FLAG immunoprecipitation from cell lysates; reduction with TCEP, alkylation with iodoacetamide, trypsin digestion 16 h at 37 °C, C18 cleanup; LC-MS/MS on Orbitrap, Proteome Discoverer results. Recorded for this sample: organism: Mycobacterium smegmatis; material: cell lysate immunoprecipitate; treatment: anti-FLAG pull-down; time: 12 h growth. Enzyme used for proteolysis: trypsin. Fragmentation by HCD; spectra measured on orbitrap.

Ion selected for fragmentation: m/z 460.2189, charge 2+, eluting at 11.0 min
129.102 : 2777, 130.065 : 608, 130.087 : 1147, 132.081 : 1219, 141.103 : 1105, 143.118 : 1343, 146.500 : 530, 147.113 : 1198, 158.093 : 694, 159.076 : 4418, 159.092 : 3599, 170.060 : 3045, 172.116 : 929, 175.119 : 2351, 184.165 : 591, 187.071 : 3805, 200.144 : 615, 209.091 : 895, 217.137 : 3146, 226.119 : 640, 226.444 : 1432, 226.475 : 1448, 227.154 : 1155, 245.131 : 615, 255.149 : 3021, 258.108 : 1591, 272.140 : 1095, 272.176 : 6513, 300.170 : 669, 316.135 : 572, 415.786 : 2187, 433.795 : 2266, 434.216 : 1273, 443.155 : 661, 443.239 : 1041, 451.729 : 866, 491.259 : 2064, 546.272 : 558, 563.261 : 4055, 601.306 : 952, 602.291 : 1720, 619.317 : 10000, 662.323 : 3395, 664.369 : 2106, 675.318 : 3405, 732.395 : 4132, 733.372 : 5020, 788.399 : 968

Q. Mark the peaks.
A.
175.119  y1
434.216  y3
563.261  y4
662.323  y5
733.372  y6
187.071  b2
258.108  b3
158.093  y1-NH3
159.076  a2

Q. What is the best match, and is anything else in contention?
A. DAAVEQMR
Match probability: 98%

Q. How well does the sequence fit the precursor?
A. Calculation gives m/z 460.2187, hence an error of +0.4 ppm.